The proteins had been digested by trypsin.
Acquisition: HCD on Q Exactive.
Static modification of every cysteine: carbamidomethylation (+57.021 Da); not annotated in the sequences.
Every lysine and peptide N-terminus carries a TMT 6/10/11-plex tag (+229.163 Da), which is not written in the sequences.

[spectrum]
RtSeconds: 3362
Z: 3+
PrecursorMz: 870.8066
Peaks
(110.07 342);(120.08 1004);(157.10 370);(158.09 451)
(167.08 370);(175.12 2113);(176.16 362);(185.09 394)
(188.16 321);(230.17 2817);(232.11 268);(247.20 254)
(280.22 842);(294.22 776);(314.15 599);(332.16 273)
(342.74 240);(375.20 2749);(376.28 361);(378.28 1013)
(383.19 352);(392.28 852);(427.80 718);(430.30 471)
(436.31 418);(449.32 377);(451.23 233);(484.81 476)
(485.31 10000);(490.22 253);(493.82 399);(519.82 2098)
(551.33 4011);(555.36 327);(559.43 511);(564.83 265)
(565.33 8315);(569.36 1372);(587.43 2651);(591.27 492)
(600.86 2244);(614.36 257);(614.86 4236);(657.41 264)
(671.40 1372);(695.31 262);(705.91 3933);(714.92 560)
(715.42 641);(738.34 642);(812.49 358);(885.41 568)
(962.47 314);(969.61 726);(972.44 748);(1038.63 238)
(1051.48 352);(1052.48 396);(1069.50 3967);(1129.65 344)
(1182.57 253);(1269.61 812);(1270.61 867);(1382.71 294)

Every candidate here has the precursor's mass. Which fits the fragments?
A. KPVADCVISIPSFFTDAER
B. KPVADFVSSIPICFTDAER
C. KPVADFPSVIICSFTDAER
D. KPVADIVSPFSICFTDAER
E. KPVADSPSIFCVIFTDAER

A
Matches (b and y ions) = 23 for A, 12 for B, 12 for C, 12 for D and 12 for E.

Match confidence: near certain
Marked peaks: F immonium = 120.08; internal-PS-CO = 157.10; y1-NH3+ = 158.09; internal-PS-H2O = 167.08; y1+ = 175.12; internal-PS = 185.09; tag ion = 230.17; b1++ = 294.22; internal-PSF-H2O = 314.15; internal-PSF = 332.16; b2++ = 342.74; y3+ = 375.20; internal-PVAD = 383.19; b3++ = 392.28; b4++ = 427.80; b5++ = 485.31; y4+ = 490.22; a1+ = 559.43; b6++ = 565.33; b1+ = 587.43; y5+ = 591.27; b7++ = 614.86; b8++ = 671.40; internal-PSFFTD = 695.31; b9-H2O++ = 705.91; b9++ = 714.92; b9++ isotope = 715.42; y6+ = 738.34; y7+ = 885.41; b5+ = 969.61; y8+ = 972.44; y9-H2O+ = 1051.48; y9-NH3+ = 1052.48; y9+ = 1069.50; b6+ = 1129.65; y10+ = 1182.57; y11+ = 1269.61; y11+ isotope = 1270.61; y12+ = 1382.71